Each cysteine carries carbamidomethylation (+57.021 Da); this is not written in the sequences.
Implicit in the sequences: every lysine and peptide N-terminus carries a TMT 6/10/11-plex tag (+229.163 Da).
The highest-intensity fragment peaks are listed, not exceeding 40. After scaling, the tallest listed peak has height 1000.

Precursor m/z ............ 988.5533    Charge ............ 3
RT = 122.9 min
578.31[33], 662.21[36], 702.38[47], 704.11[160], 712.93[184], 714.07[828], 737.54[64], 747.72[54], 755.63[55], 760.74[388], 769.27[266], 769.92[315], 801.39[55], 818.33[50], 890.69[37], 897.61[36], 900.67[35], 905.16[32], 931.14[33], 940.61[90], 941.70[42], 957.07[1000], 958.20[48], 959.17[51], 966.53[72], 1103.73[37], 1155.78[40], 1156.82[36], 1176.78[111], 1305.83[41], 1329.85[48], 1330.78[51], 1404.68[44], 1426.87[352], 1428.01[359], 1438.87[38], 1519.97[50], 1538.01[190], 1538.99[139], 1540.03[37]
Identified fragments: y9+ 940.61, y10+ 1103.73, y12+ 1329.85, y13+ 1426.87, y13++ 714.07, y17++ 905.16, b8+ 1155.78, b11++ 712.93, b12+ 1538.01, b12++ 769.92, b13++ 818.33, b15++ 931.14, b10-H2O+ 1305.83, b11-H2O++ 704.11, b12-H2O+ 1519.97, b12-H2O++ 760.74, y9+ isotope 941.70, b8+ isotope 1156.82, y13+ isotope 1428.01, b12+ isotope 1538.99
ID: ERLPETVTPATLPPEYPTIVGLGQR
How sure: good, 90%
Competing matches: none
Modifications: only the fixed ones
Formula: C131[13C]4H220N33[15N]O40
Calculated monoisotopic mass: 2962.6331 Da
Intensity explained: 61%
Residues whose order the peaks leave open: E1-T8, P9-T11, P14-E15, P17-R25

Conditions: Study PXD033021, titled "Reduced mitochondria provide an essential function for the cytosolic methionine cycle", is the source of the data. The sample derives from Paratrimastix pyriformis. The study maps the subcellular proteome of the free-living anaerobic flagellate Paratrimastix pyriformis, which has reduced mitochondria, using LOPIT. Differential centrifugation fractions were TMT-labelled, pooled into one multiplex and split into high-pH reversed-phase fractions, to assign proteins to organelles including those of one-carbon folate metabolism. Recorded for this sample: material: cells; tmt channels: differential centrifugation subcellular fractions (LOPIT). The enzyme used for digestion was trypsin. The peptide ions were fragmented by CID; the mass spectrometer was Orbitrap Fusion. Fragments were measured at unit resolution, so match them within 0.5 m/z.